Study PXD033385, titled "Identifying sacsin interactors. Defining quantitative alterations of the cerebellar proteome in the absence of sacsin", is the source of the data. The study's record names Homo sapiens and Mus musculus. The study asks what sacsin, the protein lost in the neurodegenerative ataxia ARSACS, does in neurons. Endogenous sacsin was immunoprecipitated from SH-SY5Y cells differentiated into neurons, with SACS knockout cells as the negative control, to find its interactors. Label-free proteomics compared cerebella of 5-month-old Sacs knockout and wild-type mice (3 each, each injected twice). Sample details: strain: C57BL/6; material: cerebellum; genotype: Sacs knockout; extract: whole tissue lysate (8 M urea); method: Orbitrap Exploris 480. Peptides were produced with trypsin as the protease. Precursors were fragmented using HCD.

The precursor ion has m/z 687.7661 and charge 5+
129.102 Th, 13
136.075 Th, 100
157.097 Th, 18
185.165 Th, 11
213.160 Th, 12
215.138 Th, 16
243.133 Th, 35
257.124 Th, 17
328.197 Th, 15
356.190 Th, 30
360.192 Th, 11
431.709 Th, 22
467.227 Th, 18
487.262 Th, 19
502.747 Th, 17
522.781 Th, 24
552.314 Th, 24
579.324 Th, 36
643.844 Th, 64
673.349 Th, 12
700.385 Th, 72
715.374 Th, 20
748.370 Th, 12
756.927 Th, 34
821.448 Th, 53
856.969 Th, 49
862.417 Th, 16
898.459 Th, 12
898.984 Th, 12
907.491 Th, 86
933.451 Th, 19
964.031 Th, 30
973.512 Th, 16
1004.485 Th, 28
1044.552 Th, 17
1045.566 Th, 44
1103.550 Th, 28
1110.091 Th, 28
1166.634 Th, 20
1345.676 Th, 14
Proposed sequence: VGAGAPVYM[Oxidation]AAVLEYLTAEILELAGNAARDNKK (99%)
PTMs: oxidation on M9 | Elemental formula: C152H248N40O48S | Precursor mass error: +0.7 ppm | Explained intensity: 92% | Cleavages seen: 20 of 32 | Precursor neutral mass: 3433.794 Da | Order not shown by the fragments: V1-G2, A3-A5, P6-V7, G25-K33
Ions assigned:
- a2, 129.102
- Imm-Y, 136.075
- b2, 157.097
- int(VL-CO), 185.165
- int(VL), 213.160
- int(LT), 215.138
- int(LE), 243.133
- int(NAA), 257.124
- a5, 328.197
- b5, 356.190
- int(PVY), 360.192
- y9^2, 487.262
- y10^2, 522.781
- b7, 552.314
- y11^2, 579.324
- y12^2, 643.844
- y13^2, 700.385
- b8, 715.374
- y14^2, 756.927
- y15^2, 821.448
- y16^2, 856.969
- b9, 862.417
- y17-NH3^2, 898.984
- y17^2, 907.491
- b10, 933.451
- y18^2, 964.031
- y9, 973.512
- b11, 1004.485
- y10, 1044.552
- y19^2, 1045.566
- b12, 1103.550
- y20^2, 1110.091
- y21^2, 1166.634
- b14, 1345.676